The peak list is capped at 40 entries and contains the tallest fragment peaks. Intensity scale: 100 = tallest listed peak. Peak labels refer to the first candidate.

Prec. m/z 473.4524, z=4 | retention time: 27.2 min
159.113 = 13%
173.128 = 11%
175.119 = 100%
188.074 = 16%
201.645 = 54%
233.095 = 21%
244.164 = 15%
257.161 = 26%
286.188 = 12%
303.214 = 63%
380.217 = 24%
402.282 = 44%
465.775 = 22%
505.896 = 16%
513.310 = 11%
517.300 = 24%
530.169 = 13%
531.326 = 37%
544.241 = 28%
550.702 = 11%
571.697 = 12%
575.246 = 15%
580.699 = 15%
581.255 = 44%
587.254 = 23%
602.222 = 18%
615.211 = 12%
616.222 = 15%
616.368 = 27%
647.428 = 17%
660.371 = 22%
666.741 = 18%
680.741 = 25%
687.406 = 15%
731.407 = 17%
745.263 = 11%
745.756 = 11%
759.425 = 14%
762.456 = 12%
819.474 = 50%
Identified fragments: y1 175.12, y2 303.21, y3 402.28, y3 2+ 201.65, y4 531.33, y5 660.37, y6 731.41, y13 3+ 505.90, y14 3+ 544.24, y15 3+ 587.25, y2-NH3 286.19, y4-H2O 513.31, y4-H2O 2+ 257.16, a2 233.10
Top candidate: MEDSVGC[Carbamidomethyl]LETAEEVKR plus a calcium ion in place of two protons (+37.947 Da), site not determined
Confidence: 90%
Protein match: Myosin-9 (MYH9, P35579) | Protein's organism: Homo sapiens | Precursor neutral mass: 1889.780 Da

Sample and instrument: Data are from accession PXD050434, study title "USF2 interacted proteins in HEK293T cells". The sample originates from Homo sapiens. Recorded for this sample: strain: HEK293T; material: cells; genotype: overexpression of GFP-USF2; treatment: GFP-Trap pull-down (bait GFP-USF2); extract: GFP-Trap eluate. The protein sample was treated with trypsin for digestion. Instrument used: Orbitrap Exploris 240. Fragmentation used: HCD.